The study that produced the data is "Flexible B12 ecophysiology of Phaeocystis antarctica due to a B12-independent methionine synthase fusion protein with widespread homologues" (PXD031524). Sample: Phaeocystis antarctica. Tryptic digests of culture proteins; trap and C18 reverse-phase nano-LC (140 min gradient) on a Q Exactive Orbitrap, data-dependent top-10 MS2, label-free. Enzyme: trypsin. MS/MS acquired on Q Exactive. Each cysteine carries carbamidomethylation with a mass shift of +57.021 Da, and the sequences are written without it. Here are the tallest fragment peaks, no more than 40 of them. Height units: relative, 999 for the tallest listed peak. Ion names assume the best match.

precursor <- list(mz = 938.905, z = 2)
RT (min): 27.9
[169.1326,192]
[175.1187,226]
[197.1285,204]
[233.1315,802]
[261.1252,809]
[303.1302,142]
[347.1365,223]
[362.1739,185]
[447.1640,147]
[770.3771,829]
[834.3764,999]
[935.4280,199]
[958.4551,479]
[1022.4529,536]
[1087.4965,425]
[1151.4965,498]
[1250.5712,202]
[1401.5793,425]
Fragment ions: 175.12 -> y1 +R, 834.38 -> y7, 935.43 -> y8 +T, 1022.45 -> y9 +S, 1151.50 -> y10 +E, 1401.58 -> y12 +SY, 261.13 -> b2 +M[+15.9949]L, 362.17 -> b3 +T, 770.38 -> y7-CH4SO, 958.46 -> y9-CH4SO, 1087.50 -> y10-CH4SO, 197.13 -> b2-CH4SO, 233.13 -> a2, 303.13 -> internal TNS
Peptide call: M[+15.9949]LTNSYESTPSQEAM[+15.9949]R, confident, 99%
Mods: oxidation on M1 and oxidation on M15; Chemical formula: C75H121N21O31S2; Calculated monoisotopic mass: 1875.7979 Da; Explained intensity: 90%; Backbone bonds with an ion: 8 of 15; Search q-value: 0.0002